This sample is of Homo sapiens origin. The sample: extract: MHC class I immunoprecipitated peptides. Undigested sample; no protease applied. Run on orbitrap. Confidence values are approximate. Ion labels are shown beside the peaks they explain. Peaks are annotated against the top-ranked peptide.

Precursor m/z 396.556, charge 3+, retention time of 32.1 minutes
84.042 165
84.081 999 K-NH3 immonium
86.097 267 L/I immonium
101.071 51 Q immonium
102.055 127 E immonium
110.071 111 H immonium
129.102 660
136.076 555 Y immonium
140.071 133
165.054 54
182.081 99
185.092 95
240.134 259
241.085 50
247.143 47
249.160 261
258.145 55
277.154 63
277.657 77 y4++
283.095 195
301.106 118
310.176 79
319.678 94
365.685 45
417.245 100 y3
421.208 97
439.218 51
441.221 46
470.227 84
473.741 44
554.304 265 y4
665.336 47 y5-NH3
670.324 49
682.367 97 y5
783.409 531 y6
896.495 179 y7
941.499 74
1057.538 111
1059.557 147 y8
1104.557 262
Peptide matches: {"KYLTQHERI": 0.99}
Modified residues: none
Molecular formula: C53H86N16O15
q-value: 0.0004
Species: Homo sapiens
Neutral mass: 1186.646 Da